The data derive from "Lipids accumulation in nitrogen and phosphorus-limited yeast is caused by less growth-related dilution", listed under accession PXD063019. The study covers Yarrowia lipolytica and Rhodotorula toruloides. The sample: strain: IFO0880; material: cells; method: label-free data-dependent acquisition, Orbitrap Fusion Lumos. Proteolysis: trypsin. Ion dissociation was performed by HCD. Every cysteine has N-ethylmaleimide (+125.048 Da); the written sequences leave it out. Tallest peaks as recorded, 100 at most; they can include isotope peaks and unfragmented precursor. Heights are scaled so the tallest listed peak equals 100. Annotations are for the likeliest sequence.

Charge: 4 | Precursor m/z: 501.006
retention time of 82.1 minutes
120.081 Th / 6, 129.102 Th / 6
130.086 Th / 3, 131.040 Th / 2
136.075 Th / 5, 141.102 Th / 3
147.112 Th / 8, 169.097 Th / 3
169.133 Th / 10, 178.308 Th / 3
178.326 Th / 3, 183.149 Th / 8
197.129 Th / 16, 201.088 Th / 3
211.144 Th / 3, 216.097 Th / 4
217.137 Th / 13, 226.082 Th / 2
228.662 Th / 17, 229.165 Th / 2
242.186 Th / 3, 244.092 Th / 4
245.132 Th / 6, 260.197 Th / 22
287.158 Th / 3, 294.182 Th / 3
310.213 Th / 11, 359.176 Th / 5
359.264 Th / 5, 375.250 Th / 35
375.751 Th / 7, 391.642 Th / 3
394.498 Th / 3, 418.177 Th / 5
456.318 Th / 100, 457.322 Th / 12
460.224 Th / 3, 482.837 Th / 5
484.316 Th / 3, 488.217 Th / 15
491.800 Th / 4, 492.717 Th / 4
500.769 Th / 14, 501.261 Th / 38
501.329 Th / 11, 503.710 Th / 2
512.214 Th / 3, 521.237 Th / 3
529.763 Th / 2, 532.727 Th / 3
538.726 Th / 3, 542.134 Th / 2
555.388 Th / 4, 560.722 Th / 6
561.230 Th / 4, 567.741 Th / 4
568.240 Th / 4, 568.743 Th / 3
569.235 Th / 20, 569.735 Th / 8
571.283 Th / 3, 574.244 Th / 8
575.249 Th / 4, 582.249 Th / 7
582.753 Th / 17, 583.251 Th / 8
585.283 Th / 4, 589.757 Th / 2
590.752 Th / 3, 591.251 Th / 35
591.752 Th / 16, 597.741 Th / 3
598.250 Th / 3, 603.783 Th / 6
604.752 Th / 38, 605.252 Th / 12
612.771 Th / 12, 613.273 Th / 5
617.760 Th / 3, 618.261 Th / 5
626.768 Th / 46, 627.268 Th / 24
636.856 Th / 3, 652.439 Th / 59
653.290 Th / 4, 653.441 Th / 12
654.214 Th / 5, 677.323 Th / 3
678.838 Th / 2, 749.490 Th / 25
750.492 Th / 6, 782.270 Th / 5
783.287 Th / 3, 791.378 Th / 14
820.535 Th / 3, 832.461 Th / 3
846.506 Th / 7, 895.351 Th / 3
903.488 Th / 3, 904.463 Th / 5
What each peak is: 147.11 is y1 +K, 260.20 is y2 +L, 359.26 is y3 +V, 456.32 is y4 +P, 228.66 is y4(2+), 555.39 is y5 +V, 652.44 is y6 +P, 749.49 is y7 +P, 375.25 is y7(2+), 820.54 is y8 +A, 245.13 is b2 +ML, 359.18 is b3 +N, 654.21 is b5 +E(+52.91)I, 782.27 is b6 +Q, 895.35 is b7 +L, 129.10 is y1-H2O, 130.09 is y1-NH3, 242.19 is y2-H2O, 217.14 is a2, 294.18 is internal PPV, 310.21 is internal PVL, 229.17 is y4(2+) iso1, 375.75 is y7(2+) iso1, 457.32 is y4 iso1, 653.44 is y6 iso1, 750.49 is y7 iso1
Proposed sequence: MLNEIQLATNAPPVPVLK, carrying an iron(III) ion in place of three protons (+52.911 Da) at an undetermined site (good)
Precursor neutral mass: 1999.995 Da